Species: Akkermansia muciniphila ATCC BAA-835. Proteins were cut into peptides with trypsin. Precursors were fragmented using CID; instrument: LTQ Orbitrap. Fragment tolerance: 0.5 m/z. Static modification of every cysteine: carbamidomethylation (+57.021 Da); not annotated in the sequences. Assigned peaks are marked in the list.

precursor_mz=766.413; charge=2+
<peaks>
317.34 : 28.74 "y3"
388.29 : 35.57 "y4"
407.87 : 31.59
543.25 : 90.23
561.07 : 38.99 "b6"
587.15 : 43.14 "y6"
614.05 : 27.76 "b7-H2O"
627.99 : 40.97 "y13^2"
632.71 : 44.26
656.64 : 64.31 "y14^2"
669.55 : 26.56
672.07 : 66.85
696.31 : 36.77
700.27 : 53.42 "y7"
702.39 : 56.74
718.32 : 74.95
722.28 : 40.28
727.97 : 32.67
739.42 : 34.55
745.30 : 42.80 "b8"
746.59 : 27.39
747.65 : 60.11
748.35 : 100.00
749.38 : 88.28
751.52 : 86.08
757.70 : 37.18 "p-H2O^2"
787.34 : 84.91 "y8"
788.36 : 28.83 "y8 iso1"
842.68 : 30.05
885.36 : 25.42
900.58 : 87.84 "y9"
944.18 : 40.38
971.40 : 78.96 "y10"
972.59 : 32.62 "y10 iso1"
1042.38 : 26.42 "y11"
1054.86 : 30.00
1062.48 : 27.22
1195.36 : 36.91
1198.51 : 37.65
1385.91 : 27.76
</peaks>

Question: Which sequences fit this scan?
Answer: GYGPDAALSLQAAAVK (0.99)

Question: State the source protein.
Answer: Coagulation factor 5/8 type domain protein (Amuc_0803, B2UQA1), residues 178 to 193.

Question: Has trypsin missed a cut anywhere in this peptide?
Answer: Missed sites: 0.

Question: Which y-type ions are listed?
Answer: y3, y4, y6, y7, y8, y9, y10, y11, y13 and y14.

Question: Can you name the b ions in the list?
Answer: b6 and b8.